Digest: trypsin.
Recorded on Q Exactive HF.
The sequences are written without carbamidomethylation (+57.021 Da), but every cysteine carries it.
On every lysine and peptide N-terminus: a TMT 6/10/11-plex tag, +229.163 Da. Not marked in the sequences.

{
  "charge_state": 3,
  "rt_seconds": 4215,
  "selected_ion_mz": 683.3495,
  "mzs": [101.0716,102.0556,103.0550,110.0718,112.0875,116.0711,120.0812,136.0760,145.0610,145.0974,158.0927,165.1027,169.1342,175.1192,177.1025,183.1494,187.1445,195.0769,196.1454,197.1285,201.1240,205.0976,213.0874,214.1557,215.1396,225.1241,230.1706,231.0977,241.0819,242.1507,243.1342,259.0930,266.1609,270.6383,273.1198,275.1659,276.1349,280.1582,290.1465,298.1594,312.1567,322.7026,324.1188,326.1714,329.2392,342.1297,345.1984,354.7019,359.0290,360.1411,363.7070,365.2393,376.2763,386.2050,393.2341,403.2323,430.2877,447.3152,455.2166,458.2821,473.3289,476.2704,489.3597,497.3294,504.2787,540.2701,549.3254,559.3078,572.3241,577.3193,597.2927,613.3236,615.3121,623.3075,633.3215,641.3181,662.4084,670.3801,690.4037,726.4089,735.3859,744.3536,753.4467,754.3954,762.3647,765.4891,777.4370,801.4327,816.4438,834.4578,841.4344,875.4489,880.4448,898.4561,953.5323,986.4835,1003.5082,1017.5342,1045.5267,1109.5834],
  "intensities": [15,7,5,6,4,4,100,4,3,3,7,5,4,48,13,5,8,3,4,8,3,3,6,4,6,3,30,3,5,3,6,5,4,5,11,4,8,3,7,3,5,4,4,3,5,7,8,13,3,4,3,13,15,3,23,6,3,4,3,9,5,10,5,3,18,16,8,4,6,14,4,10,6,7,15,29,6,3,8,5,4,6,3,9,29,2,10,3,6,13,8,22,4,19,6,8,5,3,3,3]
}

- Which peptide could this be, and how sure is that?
  YM(ox)TISGFQIEETIDR
Reliability: very high, 99%

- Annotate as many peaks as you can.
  [(175.1192, "y1"), (290.1465, "y2"), (403.2323, "y3"), (504.2787, "y4"), (633.3215, "y5"), (762.3647, "y6"), (875.4489, "y7"), (1003.5082, "y8"), (393.2341, "b1"), (540.2701, "b2"), (641.3181, "b3"), (754.3954, "b4"), (841.4344, "b5"), (898.4561, "b6"), (1045.5267, "b7"), (158.0927, "y1-NH3"), (273.1198, "y2-NH3"), (386.2050, "y3-NH3"), (615.3121, "y5-H2O"), (744.3536, "y6-H2O"), (986.4835, "y8-NH3"), (476.2704, "b2-CH4SO"), (577.3193, "b3-CH4SO"), (623.3075, "b3-H2O"), (690.4037, "b4-CH4SO"), (777.4370, "b5-CH4SO"), (834.4578, "b6-CH4SO"), (880.4448, "b6-H2O"), (1109.5834, "b8-CH4SO"), (365.2393, "a1"), (613.3236, "a3"), (726.4089, "a4"), (1017.5342, "a7"), (145.0610, "int SG"), (177.1025, "int GF-CO"), (187.1445, "int TI-CO"), (197.1285, "int TI-H2O"), (201.1240, "int IS"), (205.0976, "int GF"), (213.0874, "int ET-H2O"), (214.1557, "int QI-CO"), (215.1396, "int TI"), (225.1241, "int IE-H2O"), (231.0977, "int ET"), (241.0819, "int EE-H2O"), (242.1507, "int QI"), (243.1342, "int IE"), (259.0930, "int EE"), (276.1349, "int FQ"), (342.1297, "int EET-H2O"), (360.1411, "int EET"), (101.0716, "immonium Q"), (102.0556, "immonium E"), (112.0875, "immonium R-NH3"), (120.0812, "immonium F"), (136.0760, "immonium Y"), (230.1706, "whole tag")]

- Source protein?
  Annexin A5 (Anxa5, P48036), residues 211 to 225.

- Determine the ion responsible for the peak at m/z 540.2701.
  Assignment for m/z 540.2701: b2, i.e. the first 2 residues (YM), charge 1+.